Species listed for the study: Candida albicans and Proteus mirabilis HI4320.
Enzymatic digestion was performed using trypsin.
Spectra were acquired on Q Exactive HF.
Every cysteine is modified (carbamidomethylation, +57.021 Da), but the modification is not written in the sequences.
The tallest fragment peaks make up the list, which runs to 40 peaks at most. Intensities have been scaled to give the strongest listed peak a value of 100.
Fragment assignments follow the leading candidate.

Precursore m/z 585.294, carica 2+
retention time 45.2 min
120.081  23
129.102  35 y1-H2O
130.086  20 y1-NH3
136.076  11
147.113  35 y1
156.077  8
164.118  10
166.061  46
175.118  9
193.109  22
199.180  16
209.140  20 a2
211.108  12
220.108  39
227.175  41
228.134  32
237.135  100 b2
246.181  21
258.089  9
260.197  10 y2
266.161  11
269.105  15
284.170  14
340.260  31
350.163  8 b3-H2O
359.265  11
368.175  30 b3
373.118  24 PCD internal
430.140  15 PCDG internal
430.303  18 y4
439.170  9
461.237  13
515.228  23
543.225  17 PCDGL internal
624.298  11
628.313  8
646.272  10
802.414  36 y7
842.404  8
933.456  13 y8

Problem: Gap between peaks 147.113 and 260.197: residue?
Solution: Gap 113.084: leucine or isoleucine (L/I), residue mass 113.084.

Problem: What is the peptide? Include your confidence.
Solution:
- VHMPCDGLLK, probability 99%

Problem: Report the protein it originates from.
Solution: Phosphatidylserine decarboxylase proenzyme (psd, B4F1Z5, Proteus mirabilis), residues 145 to 154.